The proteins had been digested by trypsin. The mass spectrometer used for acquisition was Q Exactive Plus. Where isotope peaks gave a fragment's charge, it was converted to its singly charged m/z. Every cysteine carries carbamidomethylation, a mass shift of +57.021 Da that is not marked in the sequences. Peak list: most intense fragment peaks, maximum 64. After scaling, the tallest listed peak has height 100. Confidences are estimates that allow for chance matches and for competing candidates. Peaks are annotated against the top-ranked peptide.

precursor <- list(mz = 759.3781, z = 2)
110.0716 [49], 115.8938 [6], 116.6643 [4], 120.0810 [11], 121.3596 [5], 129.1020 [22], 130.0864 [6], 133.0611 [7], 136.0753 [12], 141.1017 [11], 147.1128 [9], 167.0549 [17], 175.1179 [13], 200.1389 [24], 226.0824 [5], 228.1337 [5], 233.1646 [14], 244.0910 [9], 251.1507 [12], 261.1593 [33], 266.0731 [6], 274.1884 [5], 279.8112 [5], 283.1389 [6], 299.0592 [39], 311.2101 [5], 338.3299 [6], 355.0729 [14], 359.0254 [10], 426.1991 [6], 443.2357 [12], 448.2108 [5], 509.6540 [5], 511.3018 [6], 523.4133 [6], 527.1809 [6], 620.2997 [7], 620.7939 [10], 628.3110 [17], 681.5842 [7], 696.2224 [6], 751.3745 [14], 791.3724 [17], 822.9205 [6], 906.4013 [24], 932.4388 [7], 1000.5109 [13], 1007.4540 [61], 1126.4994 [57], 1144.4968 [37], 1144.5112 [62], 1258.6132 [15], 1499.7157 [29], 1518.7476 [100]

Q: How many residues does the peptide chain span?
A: 13 residues long.

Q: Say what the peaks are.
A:
110.0716 → H immonium
120.0810 → F immonium
136.0753 → Y immonium
175.1179 → y1
233.1646 → a2
251.1507 → int. IH
261.1593 → b2
283.1389 → int. NAP
443.2357 → y4
511.3018 → b4
620.2997 → y11-H2O++
620.7939 → y11-NH3++
628.3110 → y6
791.3724 → y7
906.4013 → y8
1007.4540 → y9
1126.4994 → y10-H2O
1144.5112 → y10

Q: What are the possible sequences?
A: LFIHTDYNAPNGR
Confidence in the match: 99%